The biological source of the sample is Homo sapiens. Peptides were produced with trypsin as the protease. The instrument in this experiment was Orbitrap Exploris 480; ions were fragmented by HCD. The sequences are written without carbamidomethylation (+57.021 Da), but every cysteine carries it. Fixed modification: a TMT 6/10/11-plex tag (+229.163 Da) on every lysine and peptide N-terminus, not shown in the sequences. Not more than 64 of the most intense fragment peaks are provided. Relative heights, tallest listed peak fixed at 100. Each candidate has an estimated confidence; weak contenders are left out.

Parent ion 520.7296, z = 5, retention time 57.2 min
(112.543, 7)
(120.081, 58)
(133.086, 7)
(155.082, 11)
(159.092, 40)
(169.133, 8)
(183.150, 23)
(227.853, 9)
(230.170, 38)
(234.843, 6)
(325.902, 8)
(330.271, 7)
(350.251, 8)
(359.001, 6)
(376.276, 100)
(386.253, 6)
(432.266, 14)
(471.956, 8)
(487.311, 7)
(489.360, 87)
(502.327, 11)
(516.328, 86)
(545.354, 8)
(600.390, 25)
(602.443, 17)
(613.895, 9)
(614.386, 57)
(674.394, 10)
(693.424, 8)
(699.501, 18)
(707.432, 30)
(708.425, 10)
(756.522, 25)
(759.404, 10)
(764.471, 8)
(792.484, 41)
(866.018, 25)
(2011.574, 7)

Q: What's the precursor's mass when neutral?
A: The neutral mass is 2598.612 Da, from (m/z − 1.00728) × 5.

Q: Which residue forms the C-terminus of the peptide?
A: Lysine, K.

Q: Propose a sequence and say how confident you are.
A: TTIEKPVWLGFLGPIIK
Confidence in the match: high

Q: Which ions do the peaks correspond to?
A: 376.276 y1, 489.360 y2, 602.443 y3, 699.501 y4, 350.251 y4++, 756.522 y5, 432.266 b2, 545.354 b3, 674.394 b4, 516.328 b5++, 614.386 b7++, 707.432 b8++, 792.484 b10++, 866.018 b11++, 155.082 int(GP), 487.311 int(EK), 600.390 int(IEK), 120.081 F immonium, 159.092 W immonium, 230.170 whole tag